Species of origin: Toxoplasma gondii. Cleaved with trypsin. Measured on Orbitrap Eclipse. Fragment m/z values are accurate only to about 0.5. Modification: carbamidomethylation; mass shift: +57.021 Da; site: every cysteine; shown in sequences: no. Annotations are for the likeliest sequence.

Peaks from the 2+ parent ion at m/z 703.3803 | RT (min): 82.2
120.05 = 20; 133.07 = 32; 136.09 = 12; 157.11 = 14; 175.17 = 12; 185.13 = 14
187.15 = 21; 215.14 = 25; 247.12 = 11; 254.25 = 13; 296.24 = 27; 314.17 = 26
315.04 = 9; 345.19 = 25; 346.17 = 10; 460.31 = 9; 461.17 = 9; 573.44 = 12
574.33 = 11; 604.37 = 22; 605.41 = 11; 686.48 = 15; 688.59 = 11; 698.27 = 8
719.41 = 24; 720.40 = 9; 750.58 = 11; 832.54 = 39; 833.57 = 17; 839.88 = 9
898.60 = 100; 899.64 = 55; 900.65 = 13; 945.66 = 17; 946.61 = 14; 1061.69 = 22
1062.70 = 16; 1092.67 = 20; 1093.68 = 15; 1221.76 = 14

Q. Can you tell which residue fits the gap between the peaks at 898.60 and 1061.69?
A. A gap of 163.09 fits tyrosine (Y), residue mass 163.06.

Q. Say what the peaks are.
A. imm. Y (136.09), a2 or y1-H2O (157.11), y1 (175.17), b2 (185.13), b3 (345.19), y4 (460.31), y5 (573.44), y6 (688.59), y8 (898.60), y8 isotope (899.64), y9 (1061.69), y9 isotope (1062.70), y10 (1221.76)

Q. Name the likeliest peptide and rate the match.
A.
1. ALCYPLDLVSVR - 99%

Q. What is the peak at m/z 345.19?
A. It is b3 at m/z 345.19: the first 3 residues (ALC), charge 1+.

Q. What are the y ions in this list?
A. y1, y4, y5, y6, y8, y9 and y10.